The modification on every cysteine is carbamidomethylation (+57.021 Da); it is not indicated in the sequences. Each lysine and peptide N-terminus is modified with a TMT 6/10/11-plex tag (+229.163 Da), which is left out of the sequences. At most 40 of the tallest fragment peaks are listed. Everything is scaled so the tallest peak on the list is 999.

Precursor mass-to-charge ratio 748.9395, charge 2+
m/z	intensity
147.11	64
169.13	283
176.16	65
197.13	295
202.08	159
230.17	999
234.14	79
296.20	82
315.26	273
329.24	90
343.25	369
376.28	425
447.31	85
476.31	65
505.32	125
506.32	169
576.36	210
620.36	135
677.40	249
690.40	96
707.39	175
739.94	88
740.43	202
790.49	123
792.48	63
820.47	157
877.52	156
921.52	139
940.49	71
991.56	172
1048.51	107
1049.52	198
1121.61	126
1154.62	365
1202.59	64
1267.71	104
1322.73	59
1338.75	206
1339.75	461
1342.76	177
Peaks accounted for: y1+ +K = 376.28, y2+ +E = 505.32, y3+ +A = 576.36, y4+ +T = 677.40, y5+ +L = 790.49, y6+ +S = 877.52, y7+ +N = 991.56, y8+ +Y = 1154.62, b1+ +I = 343.25, b2+ +Y = 506.32, b3+ +N = 620.36, b4+ +S = 707.39, b5+ +L = 820.47, b6+ +T = 921.52, b8+ +AE = 1121.61, a1+ = 315.26, a5+ = 792.48, parent-H2O++ = 739.94, parent-NH3++ = 740.43, tag ion = 230.17
Candidate sequences:
1. IYNSLTAEK 0.50
2. LYNSLTAEK 0.50
I/L variants: identical fragment masses.

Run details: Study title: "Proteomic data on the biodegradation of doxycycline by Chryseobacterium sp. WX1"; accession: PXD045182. The sample is from Chryseobacterium sp. P567. Conditions of this sample: strain: WX1; material: cells; time: 24 h; medium: doxycycline degradation medium. The proteins had been digested by trypsin. Data were collected with HCD fragmentation on Orbitrap Exploris 480.